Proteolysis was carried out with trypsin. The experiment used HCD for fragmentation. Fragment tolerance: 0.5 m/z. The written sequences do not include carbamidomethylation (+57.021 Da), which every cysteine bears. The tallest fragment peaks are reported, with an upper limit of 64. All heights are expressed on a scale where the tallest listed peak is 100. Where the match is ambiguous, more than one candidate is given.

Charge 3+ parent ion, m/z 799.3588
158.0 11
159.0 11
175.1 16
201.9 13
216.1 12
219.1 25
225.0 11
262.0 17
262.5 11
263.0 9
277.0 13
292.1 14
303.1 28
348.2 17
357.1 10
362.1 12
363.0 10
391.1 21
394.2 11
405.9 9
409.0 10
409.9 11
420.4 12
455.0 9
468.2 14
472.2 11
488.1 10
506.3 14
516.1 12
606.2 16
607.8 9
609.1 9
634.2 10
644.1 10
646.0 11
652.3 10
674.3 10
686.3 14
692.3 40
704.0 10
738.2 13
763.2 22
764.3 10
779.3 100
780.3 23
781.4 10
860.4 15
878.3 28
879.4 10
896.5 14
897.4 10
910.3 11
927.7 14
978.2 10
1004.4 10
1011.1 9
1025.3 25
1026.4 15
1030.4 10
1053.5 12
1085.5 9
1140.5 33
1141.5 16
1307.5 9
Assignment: VFYQAEM[Oxidation]EELDFVSATEESR
Assignment confidence: 99%
Other contenders: n/a
PTMs: oxidation on M7
Theoretical neutral mass: 2395.0526 Da
Precursor error: +0.8 ppm
Bonds covered: 10 of 19
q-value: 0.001
Neutral mass: 2395.055 Da
Marked peaks:
158.0 11 y1-NH3
159.0 11 unassigned
175.1 16 y1
201.9 13 unassigned
216.1 12 unassigned
219.1 25 a2
225.0 11 unassigned
262.0 17 y2
262.5 11 unassigned
263.0 9 unassigned
277.0 13 unassigned
292.1 14 unassigned
303.1 28 unassigned
348.2 17 unassigned
357.1 10 unassigned
362.1 12 unassigned
363.0 10 unassigned
391.1 21 y3
394.2 11 unassigned
405.9 9 unassigned
409.0 10 unassigned
409.9 11 unassigned
420.4 12 unassigned
455.0 9 unassigned
468.2 14 unassigned
472.2 11 unassigned
488.1 10 unassigned
506.3 14 unassigned
516.1 12 unassigned
606.2 16 unassigned
607.8 9 unassigned
609.1 9 b5
634.2 10 unassigned
644.1 10 unassigned
646.0 11 unassigned
652.3 10 unassigned
674.3 10 unassigned
686.3 14 b11^2
692.3 40 y6
704.0 10 unassigned
738.2 13 b6
763.2 22 unassigned
764.3 10 unassigned
779.3 100 y7
780.3 23 y7 isotope
781.4 10 unassigned
860.4 15 unassigned
878.3 28 y8
879.4 10 y8 isotope
896.5 14 unassigned
897.4 10 unassigned
910.3 11 unassigned
927.7 14 unassigned
978.2 10 unassigned
1004.4 10 unassigned
1011.1 9 unassigned
1025.3 25 y9
1026.4 15 y9 isotope
1030.4 10 unassigned
1053.5 12 unassigned
1085.5 9 unassigned
1140.5 33 y10
1141.5 16 y10 isotope
1307.5 9 unassigned